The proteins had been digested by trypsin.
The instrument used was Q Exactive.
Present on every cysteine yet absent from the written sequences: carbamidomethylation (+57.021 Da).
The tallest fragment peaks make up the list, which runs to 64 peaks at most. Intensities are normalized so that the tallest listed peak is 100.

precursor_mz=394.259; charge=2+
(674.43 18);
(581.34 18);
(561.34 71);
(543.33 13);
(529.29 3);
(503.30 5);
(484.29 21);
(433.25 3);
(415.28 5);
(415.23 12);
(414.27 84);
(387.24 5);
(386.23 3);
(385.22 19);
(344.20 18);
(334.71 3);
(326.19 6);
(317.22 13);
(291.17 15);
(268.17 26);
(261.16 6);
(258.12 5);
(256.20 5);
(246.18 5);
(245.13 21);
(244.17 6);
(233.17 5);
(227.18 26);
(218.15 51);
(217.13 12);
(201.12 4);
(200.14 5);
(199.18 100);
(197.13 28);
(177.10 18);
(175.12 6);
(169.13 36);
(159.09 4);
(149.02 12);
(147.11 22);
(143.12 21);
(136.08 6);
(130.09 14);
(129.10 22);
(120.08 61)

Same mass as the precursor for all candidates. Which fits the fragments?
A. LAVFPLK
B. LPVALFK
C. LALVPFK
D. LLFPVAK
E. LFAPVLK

D, peptide LLFPVAK.

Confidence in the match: confident, 99%
Fragment ions: 199.18: a2, 414.27: y4, 561.34: y5, 120.08: imm F, 218.15: y2, 169.13: internal PV-CO, 197.13: internal PV, 227.18: b2, 268.17: internal PVA, 129.10: y1-H2O, 147.11: y1, 245.13: internal FP, 674.43: y6, 344.20: internal FPV, 130.09: y1-NH3, 317.22: y3, 217.13: internal FP-CO, 261.16: internal LF, 233.17: internal LF-CO, 200.14: y2-H2O, 201.12: y2-NH3